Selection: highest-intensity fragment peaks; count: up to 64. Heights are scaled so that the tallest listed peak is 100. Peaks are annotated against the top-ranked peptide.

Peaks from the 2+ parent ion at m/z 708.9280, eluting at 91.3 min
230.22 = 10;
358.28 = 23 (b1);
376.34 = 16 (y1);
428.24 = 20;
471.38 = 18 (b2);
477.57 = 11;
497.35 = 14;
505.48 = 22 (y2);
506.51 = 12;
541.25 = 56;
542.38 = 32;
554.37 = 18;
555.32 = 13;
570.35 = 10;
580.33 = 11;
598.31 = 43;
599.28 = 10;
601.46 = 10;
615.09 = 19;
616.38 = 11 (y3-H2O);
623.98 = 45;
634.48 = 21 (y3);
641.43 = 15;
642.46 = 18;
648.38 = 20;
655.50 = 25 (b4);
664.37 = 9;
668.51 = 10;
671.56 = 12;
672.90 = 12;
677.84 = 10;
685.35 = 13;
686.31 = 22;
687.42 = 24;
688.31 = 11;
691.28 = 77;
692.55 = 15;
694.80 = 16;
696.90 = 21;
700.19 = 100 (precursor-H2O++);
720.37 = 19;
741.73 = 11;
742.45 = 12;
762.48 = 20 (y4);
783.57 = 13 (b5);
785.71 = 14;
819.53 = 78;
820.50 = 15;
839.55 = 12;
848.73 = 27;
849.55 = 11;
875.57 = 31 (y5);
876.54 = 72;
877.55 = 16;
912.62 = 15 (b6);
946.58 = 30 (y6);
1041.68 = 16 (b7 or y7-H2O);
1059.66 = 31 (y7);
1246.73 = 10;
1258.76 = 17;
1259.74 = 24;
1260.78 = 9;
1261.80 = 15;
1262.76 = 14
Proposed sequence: [TMT6plex]-QLALQEEK[TMT6plex]
Probability correct: 99%
Molecular formula: C57[13C]8H111N13[15N]2O19; Organism: Mus musculus; Order not fixed by the main ion series: none

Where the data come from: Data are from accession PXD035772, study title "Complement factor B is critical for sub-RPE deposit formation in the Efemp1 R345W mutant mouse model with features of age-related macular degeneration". Sampled organism(s): Mus musculus. Protease: trypsin. Run on Orbitrap Fusion Lumos, fragmented with CID. Low-resolution MS/MS; allow 0.5 m/z on fragment masses.